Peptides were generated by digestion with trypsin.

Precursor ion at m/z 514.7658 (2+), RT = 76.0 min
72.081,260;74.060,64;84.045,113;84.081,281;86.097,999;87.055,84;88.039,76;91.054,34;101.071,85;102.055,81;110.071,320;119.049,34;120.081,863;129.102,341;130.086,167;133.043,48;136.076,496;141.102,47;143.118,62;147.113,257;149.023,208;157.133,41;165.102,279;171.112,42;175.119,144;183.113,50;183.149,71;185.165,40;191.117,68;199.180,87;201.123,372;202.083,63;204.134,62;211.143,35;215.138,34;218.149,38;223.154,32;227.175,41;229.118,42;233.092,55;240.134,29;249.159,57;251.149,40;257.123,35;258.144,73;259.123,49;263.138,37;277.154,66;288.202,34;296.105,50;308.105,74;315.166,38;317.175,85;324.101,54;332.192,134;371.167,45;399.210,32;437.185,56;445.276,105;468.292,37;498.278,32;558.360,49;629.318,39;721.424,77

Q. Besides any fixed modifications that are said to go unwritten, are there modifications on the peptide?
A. Yes, the peptide is modified: carbamidomethylation on C2.

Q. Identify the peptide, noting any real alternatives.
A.
1. FC[Carbamidomethyl]YLLGQK (99%)

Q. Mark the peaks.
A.
mz,ion
84.045,Imm-Q-NH3
84.081,Imm-K-NH3
86.097,Imm-L/I
101.071,Imm-Q
120.081,Imm-F
129.102,y1-H2O
130.086,y1-NH3
133.043,Imm-C(cam)
136.076,Imm-Y
143.118,int. LG-CO
147.113,y1
171.112,int. LG
199.180,int. LL-CO
227.175,int. LL
249.159,int. YL-CO
258.144,y2-NH3
277.154,int. YL
296.105,int. C[Carbamidomethyl]Y-CO
308.105,b2
315.166,y3-NH3
324.101,int. C[Carbamidomethyl]Y
332.192,y3
437.185,int. C[Carbamidomethyl]YL
445.276,y4
558.360,y5
721.424,y6

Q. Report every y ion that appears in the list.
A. y1, y3, y4, y5 and y6.